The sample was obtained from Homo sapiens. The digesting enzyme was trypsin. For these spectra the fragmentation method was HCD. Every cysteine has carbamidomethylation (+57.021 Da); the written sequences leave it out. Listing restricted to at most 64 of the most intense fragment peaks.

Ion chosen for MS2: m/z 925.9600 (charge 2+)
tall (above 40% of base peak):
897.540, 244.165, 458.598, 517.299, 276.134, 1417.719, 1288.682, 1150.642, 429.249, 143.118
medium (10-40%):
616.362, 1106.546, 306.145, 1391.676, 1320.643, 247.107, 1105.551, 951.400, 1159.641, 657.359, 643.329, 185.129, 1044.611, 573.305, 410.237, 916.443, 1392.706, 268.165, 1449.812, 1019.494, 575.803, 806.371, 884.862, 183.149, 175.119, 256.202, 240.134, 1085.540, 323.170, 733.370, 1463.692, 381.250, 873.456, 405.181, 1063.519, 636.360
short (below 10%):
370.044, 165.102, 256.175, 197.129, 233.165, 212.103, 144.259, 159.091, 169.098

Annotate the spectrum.
244.165 = y2, 517.299 = y5, 616.362 = y6, 897.540 = y9, 1044.611 = y10, 1159.641 = y11, 1288.682 = y12, 1417.719 = y13, 306.145 = b3, 381.250 = internal PALV, 429.249 = internal FPAL

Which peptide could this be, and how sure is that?
SAFQEEDFPALVSSVPK - high

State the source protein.
E3 ubiquitin-protein ligase ZNF598 (ZNF598, Q86UK7), residues 479 to 495.

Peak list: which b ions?
b3.

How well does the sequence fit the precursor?
Calculated m/z: 925.9622; error: -2.3 ppm.

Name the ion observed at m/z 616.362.
That peak, m/z 616.362, is y6: the last 6 residues (VSSVPK), charge 1+.